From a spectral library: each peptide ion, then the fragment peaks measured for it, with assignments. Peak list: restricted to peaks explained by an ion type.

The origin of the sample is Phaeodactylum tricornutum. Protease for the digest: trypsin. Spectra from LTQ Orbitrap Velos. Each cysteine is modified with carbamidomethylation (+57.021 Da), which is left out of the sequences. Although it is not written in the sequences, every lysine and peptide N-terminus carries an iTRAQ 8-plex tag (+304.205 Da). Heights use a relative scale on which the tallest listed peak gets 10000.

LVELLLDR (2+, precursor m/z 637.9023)
102.055 383 E immonium / 112.087 621 R-NH3 immonium / 158.092 1071 y1-NH3 / 175.119 10000 y1 / 199.180 593 int(LL-CO) / 227.175 705 int(LL) / 229.118 1381 int(VE) / 243.133 591 int(EL) / 273.119 1590 y2-NH3 / 290.146 789 y2
305.210 946 intact tag / 342.202 3327 int(VEL) / 356.216 498 int(ELL) / 386.204 892 y3-NH3 / 390.299 919 a1 / 403.229 950 y3 / 418.293 4296 b1 / 455.286 1403 int(VELL) / 499.286 517 y4-NH3 / 516.313 1302 y4
517.362 1219 b2 / 629.398 2569 y5 / 646.404 3090 b3 / 740.429 565 y6-H2O / 758.440 1909 y6 / 857.509 3487 y7 / 872.576 345 b5
Posterior probability: 99%

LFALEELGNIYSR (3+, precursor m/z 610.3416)
102.055 3044 E immonium / 136.076 1080 Y immonium / 157.133 362 int(AL-CO) / 158.092 324 y1-NH3 / 172.072 391 int(GN) / 175.119 1237 y1 / 185.129 231 int(AL) / 215.139 641 int(LE-CO) / 219.114 269 int(FA) / 231.097 227 int(EE-CO)
241.082 449 int(EE-H2O) / 243.134 1246 int(LE) / 245.125 387 y2-NH3 / 259.093 1555 int(EE) / 262.151 1283 y2 / 285.155 1009 int(LGN) / 305.210 793 intact tag / 314.172 231 int(ALE) / 372.177 424 int(LEE) / 390.301 331 a1
408.187 739 y3-NH3 / 418.294 4380 b1 / 425.214 2722 y3 / 537.368 646 a2 / 538.299 1071 y4 / 565.362 4841 b2 / 608.404 959 a3 / 636.399 9995 b3 / 652.340 1840 y5 / 692.336 886 y6-NH3
709.362 10000 y6 / 749.483 3708 b4 / 822.447 3438 y7 / 878.527 3069 b5 / 933.478 578 y8-H2O / 951.488 2844 y8 / 979.571 378 a6 / 1007.568 3164 b6 / 1062.515 433 y9-H2O / 1063.518 493 y9-H2O isotope
1080.531 2294 y9 / 1193.614 459 y10
Posterior probability: 99%